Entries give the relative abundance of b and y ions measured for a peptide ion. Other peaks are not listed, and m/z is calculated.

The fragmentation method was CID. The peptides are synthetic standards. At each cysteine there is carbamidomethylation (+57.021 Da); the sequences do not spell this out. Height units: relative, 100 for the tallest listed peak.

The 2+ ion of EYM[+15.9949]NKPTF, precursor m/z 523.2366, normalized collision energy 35
(166.086, 75%) = y1
(246.644, 10%) = y4^2
(267.134, 21%) = y2
(293.113, 8%) = b2
(341.647, 2%) = b5^2
(364.187, 92%) = y3
(377.184, 65%) = y6^2
(390.173, 5%) = b6^2
(440.149, 29%) = b3
(458.715, 8%) = y7^2
(492.282, 84%) = y4
(554.192, 3%) = b4
(606.325, 100%) = y5
(682.286, 8%) = b5
(753.360, 27%) = y6
(779.339, 3%) = b6
(880.387, 16%) = b7

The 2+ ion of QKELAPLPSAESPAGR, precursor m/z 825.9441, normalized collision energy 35
(386.203, 2%) = b3
(487.262, 6%) = y5
(570.325, 7%) = b5
(687.342, 2%) = y7
(761.915, 4%) = y15^2
(780.461, 6%) = b7
(871.427, 28%) = y9
(984.511, 2%) = y10
(1081.564, 100%) = y11
(1152.601, 19%) = y12
(1164.626, 2%) = b11
(1265.685, 7%) = y13
(1394.727, 7%) = y14

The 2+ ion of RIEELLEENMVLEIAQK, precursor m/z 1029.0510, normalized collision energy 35
(346.208, 21%) = y3
(399.235, 12%) = b3
(459.293, 31%) = y4
(506.769, 2%) = b8^2
(523.289, 1%) = y9^2
(528.278, 21%) = b4
(563.791, 14%) = b9^2
(587.810, 2%) = y10^2
(588.335, 23%) = y5
(629.311, 63%) = b10^2
(641.362, 21%) = b5
(678.845, 36%) = b11^2
(701.419, 31%) = y6
(708.874, 2%) = y12^2
(735.387, 21%) = b12^2
(754.446, 40%) = b6
(799.908, 12%) = b13^2
(800.488, 26%) = y7
(829.937, 4%) = y14^2
(856.450, 9%) = b14^2
(883.488, 58%) = b7
(891.969, 6%) = b15^2
(894.458, 29%) = y15^2
(931.528, 9%) = y8
(955.998, 4%) = b16^2
(1012.531, 59%) = b8
(1045.571, 16%) = y9
(1126.574, 37%) = b9
(1174.614, 24%) = y10
(1257.614, 60%) = b10
(1303.656, 17%) = y11
(1356.683, 100%) = b11
(1416.740, 8%) = y12
(1469.767, 59%) = b12
(1529.824, 11%) = y13
(1598.809, 93%) = b13
(1658.867, 9%) = y14
(1711.894, 61%) = b14
(1782.931, 53%) = b15
(1787.910, 2%) = y15
(1900.994, 2%) = y16
(1910.989, 14%) = b16

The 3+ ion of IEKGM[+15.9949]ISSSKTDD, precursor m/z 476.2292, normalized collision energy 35
(243.134, 10%) = b2
(249.072, 2%) = y2
(283.127, 2%) = y5^2
(288.147, 4%) = b5^2
(326.643, 4%) = y6^2
(344.689, 21%) = b6^2
(350.119, 2%) = y3
(370.159, 8%) = y7^2
(371.229, 3%) = b3
(388.205, 35%) = b7^2
(426.701, 19%) = y8^2
(428.250, 11%) = b4
(431.721, 42%) = b8^2
(500.219, 3%) = y9^2
(528.729, 5%) = y10^2
(539.284, 4%) = b10^2
(565.246, 24%) = y5
(575.286, 21%) = b5
(589.808, 10%) = b11^2
(592.777, 52%) = y11^2
(647.321, 100%) = b12^2
(652.278, 81%) = y6
(657.298, 99%) = y12^2
(688.370, 9%) = b6
(739.310, 24%) = y7
(775.402, 3%) = b7
(852.395, 2%) = y8

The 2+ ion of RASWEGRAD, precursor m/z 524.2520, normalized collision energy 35
(205.082, 3%) = y2
(228.146, 5%) = b2
(315.653, 3%) = b5^2
(344.164, 2%) = b6^2
(361.183, 2%) = y3
(367.167, 5%) = y6^2
(410.683, 2%) = y7^2
(418.204, 65%) = y4
(422.215, 100%) = b7^2
(446.201, 14%) = y8^2
(457.733, 31%) = b8^2
(501.257, 22%) = b4
(547.247, 5%) = y5
(630.299, 75%) = b5
(687.321, 8%) = b6
(733.326, 5%) = y6
(820.358, 9%) = y7
(843.422, 2%) = b7
(891.396, 18%) = y8

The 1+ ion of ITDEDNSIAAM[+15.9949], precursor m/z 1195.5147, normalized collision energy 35
(421.212, 6%) = y4
(459.209, 5%) = b4
(508.244, 9%) = y5
(574.235, 15%) = b5
(622.286, 9%) = y6
(688.278, 15%) = b6
(737.313, 9%) = y7
(775.310, 25%) = b7
(866.356, 6%) = y8
(888.395, 100%) = b8
(959.432, 60%) = b9
(981.383, 8%) = y9
(1030.469, 99%) = b10
(1082.431, 2%) = y10

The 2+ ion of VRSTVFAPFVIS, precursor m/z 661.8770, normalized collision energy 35
(219.134, 5%) = y2
(318.202, 2%) = y3
(429.745, 2%) = b8^2
(444.257, 2%) = b4
(503.279, 9%) = b9^2
(543.325, 24%) = b5
(552.814, 47%) = b10^2
(562.324, 31%) = y5
(609.356, 100%) = b11^2
(612.343, 1%) = y11^2
(633.361, 45%) = y6
(690.393, 11%) = b6
(761.430, 42%) = b7
(780.429, 6%) = y7
(858.483, 1%) = b8
(1005.552, 10%) = b9
(1104.620, 34%) = b10

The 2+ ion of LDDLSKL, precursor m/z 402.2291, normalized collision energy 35
(132.102, 10%) = y1
(229.118, 48%) = b2
(260.197, 5%) = y2
(336.682, 7%) = b6^2
(344.145, 17%) = b3
(347.229, 26%) = y3
(457.229, 7%) = b4
(460.313, 14%) = y4
(544.261, 7%) = b5
(575.340, 100%) = y5
(672.356, 21%) = b6
(690.367, 26%) = y6

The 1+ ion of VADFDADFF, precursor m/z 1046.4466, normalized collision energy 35
(433.208, 3%) = b4
(548.235, 11%) = b5
(619.272, 11%) = b6
(734.299, 34%) = b7
(761.314, 2%) = y6
(876.341, 6%) = y7
(881.368, 100%) = b8

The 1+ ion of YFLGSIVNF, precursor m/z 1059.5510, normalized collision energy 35
(311.139, 2%) = b2
(379.198, 4%) = y3
(424.223, 3%) = b3
(481.245, 5%) = b4
(492.282, 5%) = y4
(568.277, 3%) = b5
(579.314, 4%) = y5
(636.335, 13%) = y6
(681.361, 21%) = b6
(749.419, 26%) = y7
(780.429, 26%) = b7
(894.472, 100%) = b8
(896.488, 2%) = y8

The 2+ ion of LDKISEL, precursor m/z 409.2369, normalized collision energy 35
(132.102, 27%) = y1
(229.118, 44%) = b2
(261.145, 6%) = y2
(343.690, 19%) = b6^2
(348.177, 14%) = y3
(352.695, 4%) = y6^2
(357.213, 12%) = b3
(461.261, 14%) = y4
(470.297, 20%) = b4
(557.329, 21%) = b5
(589.356, 100%) = y5
(686.372, 99%) = b6
(704.383, 70%) = y6

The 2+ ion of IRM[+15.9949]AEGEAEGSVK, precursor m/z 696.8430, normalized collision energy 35
(246.181, 13%) = y2
(270.192, 12%) = b2
(333.213, 10%) = y3
(390.235, 84%) = y4
(417.228, 1%) = b3
(437.708, 6%) = b8^2
(453.214, 10%) = y9^2
(488.265, 9%) = b4
(502.229, 23%) = b9^2
(519.277, 24%) = y5
(530.740, 15%) = b10^2
(562.250, 2%) = y11^2
(574.256, 24%) = b11^2
(590.314, 88%) = y6
(617.308, 60%) = b5
(623.790, 26%) = b12^2
(640.301, 10%) = y12^2
(674.329, 53%) = b6
(719.357, 5%) = y7
(776.378, 85%) = y8
(803.372, 68%) = b7
(874.409, 40%) = b8
(905.421, 12%) = y9
(976.458, 23%) = y10
(1003.451, 99%) = b9
(1060.473, 30%) = b10
(1123.494, 27%) = y11
(1147.505, 31%) = b11
(1246.573, 100%) = b12